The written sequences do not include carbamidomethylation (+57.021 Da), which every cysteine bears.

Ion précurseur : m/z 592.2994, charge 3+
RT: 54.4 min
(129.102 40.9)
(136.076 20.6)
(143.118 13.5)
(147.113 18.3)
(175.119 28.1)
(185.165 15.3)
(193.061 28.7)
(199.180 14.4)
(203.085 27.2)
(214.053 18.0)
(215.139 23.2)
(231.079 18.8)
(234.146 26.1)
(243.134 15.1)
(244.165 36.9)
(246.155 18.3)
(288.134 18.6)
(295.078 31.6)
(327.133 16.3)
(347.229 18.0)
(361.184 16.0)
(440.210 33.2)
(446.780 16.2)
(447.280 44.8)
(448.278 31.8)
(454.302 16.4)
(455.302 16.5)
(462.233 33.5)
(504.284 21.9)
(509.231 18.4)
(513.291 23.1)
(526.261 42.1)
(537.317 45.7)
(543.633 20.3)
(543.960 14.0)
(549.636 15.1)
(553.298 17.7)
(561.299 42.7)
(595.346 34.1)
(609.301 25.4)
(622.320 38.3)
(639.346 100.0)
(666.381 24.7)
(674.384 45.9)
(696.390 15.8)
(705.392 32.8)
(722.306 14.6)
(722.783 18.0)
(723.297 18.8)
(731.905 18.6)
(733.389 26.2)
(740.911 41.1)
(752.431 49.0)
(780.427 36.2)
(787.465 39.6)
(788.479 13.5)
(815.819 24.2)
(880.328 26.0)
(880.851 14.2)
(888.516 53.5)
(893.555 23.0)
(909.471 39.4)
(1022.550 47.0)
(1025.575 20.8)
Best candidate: M[+15.9949]M[+15.9949]AAELAHTLLSLGER, 99%
Calculated mass: 1773.8753 Da | Bond coverage: 9 of 15 | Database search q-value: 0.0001 | Species: Psylliodes chrysocephalus | Stretches of unproven order: A4-A7, S12-L13, G14-E15
Marked peaks: 175.119 (y1) | 361.184 (y3) | 561.299 (y5) | 674.384 (y6) | 787.465 (y7) | 888.516 (y8) | 1025.575 (y9) | 513.291 (y9++) | 705.392 (y13++) | 740.911 (y14++) | 295.078 (b2) | 504.284 (y9-H2O++) | 696.390 (y13-H2O++) | 731.905 (y14-H2O++) | 231.079 (b2-CH4SO)
Further peaks fit a co-eluting peptide: KAPDNLILENAFTLSK (3+, m/z 592.00): 147.113 (y1) | 234.146 (y2) | 347.229 (y3) | 448.278 (y4) | 526.261 (b5) | 595.346 (y5) | 639.346 (b6) | 666.381 (y6) | 752.431 (b7) | 780.427 (y7) | 909.471 (y8) | 1022.550 (y9)

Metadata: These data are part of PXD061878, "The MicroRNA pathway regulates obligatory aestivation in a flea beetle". Organism: Psylliodes chrysocephalus. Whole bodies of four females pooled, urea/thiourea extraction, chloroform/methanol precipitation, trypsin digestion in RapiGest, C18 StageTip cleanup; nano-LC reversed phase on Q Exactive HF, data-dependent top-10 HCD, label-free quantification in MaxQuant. Sample details: material: whole body, adult females (pool of 4). For digestion, trypsin was used. These are HCD spectra.